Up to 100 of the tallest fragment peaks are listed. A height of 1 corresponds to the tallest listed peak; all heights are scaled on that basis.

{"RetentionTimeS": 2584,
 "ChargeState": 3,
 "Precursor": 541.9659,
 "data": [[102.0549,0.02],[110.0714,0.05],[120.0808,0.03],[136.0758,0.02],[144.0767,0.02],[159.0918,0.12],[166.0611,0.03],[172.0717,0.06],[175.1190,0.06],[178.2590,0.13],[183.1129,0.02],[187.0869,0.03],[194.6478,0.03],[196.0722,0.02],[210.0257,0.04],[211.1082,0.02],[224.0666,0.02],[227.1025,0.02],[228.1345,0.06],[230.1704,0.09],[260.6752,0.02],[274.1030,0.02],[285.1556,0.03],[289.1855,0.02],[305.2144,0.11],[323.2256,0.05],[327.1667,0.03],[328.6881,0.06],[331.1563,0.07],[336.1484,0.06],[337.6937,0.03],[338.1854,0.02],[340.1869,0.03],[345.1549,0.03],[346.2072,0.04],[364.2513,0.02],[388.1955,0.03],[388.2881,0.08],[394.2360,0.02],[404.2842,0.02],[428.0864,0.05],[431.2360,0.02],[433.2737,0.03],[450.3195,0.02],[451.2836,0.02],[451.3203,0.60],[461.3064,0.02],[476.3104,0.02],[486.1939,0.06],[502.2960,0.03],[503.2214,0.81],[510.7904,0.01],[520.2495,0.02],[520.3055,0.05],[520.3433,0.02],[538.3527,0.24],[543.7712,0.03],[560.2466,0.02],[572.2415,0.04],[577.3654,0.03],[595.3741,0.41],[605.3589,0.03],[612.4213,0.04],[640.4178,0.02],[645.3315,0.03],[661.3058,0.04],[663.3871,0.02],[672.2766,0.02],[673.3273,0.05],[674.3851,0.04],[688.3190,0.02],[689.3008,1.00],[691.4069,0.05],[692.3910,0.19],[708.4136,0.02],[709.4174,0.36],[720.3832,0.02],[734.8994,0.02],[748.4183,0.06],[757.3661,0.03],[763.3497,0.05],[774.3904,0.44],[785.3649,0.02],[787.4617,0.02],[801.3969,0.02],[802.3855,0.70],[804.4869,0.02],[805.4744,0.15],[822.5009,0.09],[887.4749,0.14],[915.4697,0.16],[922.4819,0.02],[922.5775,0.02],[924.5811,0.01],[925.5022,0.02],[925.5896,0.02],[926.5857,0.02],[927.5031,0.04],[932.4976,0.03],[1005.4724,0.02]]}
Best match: RSGSDWILNGSK(+304.21)
Reliability: high
Modified residues: a TMTpro tag on K12 | Elemental formula: C64[13C]7H115N19[15N]2O22 | Backbone bonds with an ion: 8 of 11 | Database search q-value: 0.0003 | Source protein: Long-chain specific acyl-CoA dehydrogenase, mitochondrial (Acadl, P51174) | Measured neutral mass: 1622.876 Da | Residues the ladder does not order: R1-S4
Fragment ions: 451.3203 is y1; 538.3527 is y2; 595.3741 is y3; 709.4174 is y4; 822.5009 is y5; 388.1955 is b4; 503.2214 is b5; 689.3008 is b6; 345.1549 is b6++; 802.3855 is b7; 915.4697 is b8; 543.7712 is b10++; 520.3433 is y2-H2O; 260.6752 is y2-H2O++; 577.3654 is y3-H2O; 289.1855 is y3-H2O++; 691.4069 is y4-H2O; 692.3910 is y4-NH3; 346.2072 is y4-H2O++; 804.4869 is y5-H2O; 805.4744 is y5-NH3; 486.1939 is b5-NH3; 672.2766 is b6-NH3; 336.1484 is b6-H2O++; 785.3649 is b7-NH3; 661.3058 is a6; 774.3904 is a7; 887.4749 is a8; 144.0767 is internal-NG-CO; 172.0717 is internal-NG; 228.1345 is internal-LN; 285.1556 is internal-LNG; 159.0918 is W immonium; 305.2144 is tag ion

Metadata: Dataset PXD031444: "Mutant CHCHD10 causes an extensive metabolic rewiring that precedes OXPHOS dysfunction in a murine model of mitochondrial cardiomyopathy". Sample origin: Mus musculus. The sample: material: heart. Digestion: trypsin. Recorded with HCD fragmentation (instrument: Orbitrap Fusion Lumos).